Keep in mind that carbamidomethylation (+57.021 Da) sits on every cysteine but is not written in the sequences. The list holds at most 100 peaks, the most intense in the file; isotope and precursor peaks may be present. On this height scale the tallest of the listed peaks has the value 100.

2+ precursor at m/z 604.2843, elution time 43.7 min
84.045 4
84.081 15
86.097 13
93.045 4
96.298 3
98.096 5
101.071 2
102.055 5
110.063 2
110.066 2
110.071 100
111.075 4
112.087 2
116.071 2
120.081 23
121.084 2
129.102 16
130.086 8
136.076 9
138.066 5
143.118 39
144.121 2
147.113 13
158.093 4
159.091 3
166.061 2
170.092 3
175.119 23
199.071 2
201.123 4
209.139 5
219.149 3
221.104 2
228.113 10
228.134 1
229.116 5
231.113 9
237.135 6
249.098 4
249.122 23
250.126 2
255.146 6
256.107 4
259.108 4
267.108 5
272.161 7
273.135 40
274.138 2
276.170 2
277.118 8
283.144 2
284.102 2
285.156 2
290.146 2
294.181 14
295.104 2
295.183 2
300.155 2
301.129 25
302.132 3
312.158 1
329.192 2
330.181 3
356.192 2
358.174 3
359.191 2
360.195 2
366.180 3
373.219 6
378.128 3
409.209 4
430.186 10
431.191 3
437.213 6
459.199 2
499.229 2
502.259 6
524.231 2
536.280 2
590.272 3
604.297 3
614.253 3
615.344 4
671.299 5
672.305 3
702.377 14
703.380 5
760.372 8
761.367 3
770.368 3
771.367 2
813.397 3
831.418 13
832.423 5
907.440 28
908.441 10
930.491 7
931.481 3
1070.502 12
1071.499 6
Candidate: HYFGINWDR (near certain)
PTMs: none
Elemental formula: C57H74N16O14
Calculated mass: 1206.5570 Da
Precursor mass error: -2.5 ppm
Matched intensity: 47%
Bond coverage: 6 of 8
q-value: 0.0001
Protein match: Proline--tRNA ligase (proS, Q8X8W2)
Protein positions: 369-377
Taxon: Escherichia coli
Neutral mass: 1206.554 Da
Fragment matches: immonium H at 110.071, a2 at 273.135, y7 at 907.440, b2 at 301.129, immonium F at 120.081, y1 at 175.119, immonium L/I at 86.097, y8 at 1070.502, b3-18 at 430.186, y7 iso1 at 908.441, immonium Y at 136.076, y6 at 760.372, y8 iso1 at 1071.499, y1-17 at 158.093, immonium H iso1 at 111.075, b2 iso1 at 302.132, immonium W at 159.091, y4 at 590.272, b3-18 iso1 at 431.191, a2 iso1 at 274.138, immonium R-17 at 112.087, y3-17 at 459.199, y2 at 290.146, int(GIN) at 285.156, immonium F iso1 at 121.084, int(IN) at 228.134

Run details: The sample was taken from Escherichia coli. Digested with trypsin. Spectra from Q Exactive, fragmentation method HCD.